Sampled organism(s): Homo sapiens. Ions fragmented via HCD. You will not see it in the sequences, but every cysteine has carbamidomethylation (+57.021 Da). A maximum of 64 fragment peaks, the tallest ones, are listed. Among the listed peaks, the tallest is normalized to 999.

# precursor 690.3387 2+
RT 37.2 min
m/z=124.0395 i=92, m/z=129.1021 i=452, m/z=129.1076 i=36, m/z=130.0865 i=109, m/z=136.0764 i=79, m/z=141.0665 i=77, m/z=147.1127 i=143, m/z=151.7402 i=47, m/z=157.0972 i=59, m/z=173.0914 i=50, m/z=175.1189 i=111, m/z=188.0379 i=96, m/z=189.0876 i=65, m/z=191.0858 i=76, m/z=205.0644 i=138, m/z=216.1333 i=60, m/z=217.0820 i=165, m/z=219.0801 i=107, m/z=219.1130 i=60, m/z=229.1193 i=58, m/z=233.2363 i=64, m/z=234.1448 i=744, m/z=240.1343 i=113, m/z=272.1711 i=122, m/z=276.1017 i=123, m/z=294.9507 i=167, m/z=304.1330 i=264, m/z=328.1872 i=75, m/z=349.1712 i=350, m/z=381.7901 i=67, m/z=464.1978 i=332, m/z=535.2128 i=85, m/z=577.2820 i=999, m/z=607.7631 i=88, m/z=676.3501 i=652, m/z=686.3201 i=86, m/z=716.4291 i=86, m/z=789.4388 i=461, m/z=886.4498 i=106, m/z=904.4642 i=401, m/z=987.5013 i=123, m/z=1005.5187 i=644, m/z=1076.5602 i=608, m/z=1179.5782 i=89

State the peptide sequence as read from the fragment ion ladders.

Precursor m/z 690.3387, charge 2+, neutral mass 1378.663 Da.

The y series goes from the C-terminus, and its starting value is water plus a proton (19.018):
y1 147.1127: +128.0949 = K
y2 234.1448: +87.0321 = S
y3 349.1712: +115.0264 = D
y4 464.1978: +115.0266 = D
y5 577.2820: +113.0842 = L/I
y6 676.3501: +99.0681 = V
y7 789.4388: +113.0887 = L/I
y8 904.4642: +115.0254 = D
y9 1005.5187: +101.0545 = T
From the final y ion to the whole peptide (MH+): 374.15 = a stretch of undetermined residues

The b series is read from the N-terminus and starts from a proton (1.007):
b? 157.0972: +156.0899 = a gap that fits R, or G + V (order open)
b? 304.1330: +147.0358 = M(+15.99)

From b 304.1330, y 1005.5187 and the neutral mass: 71.03 = A

Partial sequence: {156.0899}M(+15.99)ATDLVLDDSK. Mass does not tell L from I, so L stands for either.

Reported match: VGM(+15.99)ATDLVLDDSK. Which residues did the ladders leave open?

156.0899: VG, 156.090 by calculation
Calculated mass 1378.665 Da; observed 1378.663 Da.

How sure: 0.99
Marked peaks: a2 129.1021, y1-NH3 130.0865, y1 147.1127, b2 157.0972, AT internal 173.0914, TD-CO internal 189.0876, M(+15.99)A-CO internal 191.0858, GM(+15.99) internal 205.0644, y2-H2O 216.1333, TD internal 217.0820, M(+15.99)A internal 219.0801, DL internal 229.1193, y2 234.1448, b3-CH4SO 240.1343, GM(+15.99)A internal 276.1017, b3 304.1330, DLV internal 328.1872, y3 349.1712, y4 464.1978, y5 577.2820, y6 676.3501, b7-H2O 686.3201, y7 789.4388, y8-H2O 886.4498, y8 904.4642, y9-H2O 987.5013, y9 1005.5187